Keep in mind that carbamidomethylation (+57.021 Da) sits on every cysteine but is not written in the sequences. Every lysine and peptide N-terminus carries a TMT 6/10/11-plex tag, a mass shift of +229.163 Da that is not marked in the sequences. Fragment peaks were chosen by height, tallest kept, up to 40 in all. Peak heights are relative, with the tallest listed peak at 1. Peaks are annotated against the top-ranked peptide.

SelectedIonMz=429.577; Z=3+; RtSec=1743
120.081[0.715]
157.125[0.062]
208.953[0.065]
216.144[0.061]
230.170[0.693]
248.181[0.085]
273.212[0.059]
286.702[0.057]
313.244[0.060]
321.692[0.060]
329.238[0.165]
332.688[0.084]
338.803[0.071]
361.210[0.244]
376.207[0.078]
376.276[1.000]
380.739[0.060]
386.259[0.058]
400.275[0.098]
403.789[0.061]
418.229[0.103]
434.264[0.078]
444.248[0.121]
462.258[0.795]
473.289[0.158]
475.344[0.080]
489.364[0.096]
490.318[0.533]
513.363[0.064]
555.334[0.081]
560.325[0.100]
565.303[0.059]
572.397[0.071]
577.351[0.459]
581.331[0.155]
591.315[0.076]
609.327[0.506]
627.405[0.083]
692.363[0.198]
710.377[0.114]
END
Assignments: 120.081 = F immonium, 230.170 = intact tag, 361.210 = b1, 376.276 = y1, 434.264 = a2, 444.248 = b2-H2O, 462.258 = b2, 473.289 = y2-NH3, 490.318 = y2, 560.325 = y3-NH3, 577.351 = y3, 581.331 = a3, 591.315 = b3-H2O, 609.327 = b3, 692.363 = b4-H2O, 710.377 = b4
Candidate sequences:
1) MTFTSNK	very strong
Chemical formula: C51[13C]8H97N11[15N]2O16S
Backbone bonds with an ion: 6 of 6
From protein: Cytosolic acyl coenzyme A thioester hydrolase (Acot7, Q91V12)
Protein positions: 297-303
Protein's organism: Mus musculus
Order not fixed by the main ion series: none

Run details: Organism: Mus musculus. Experimental condition: material: brain; tmt mix: wobbler and wild type; fraction: 5. Protease: trypsin. Instrument for these spectra: Q Exactive.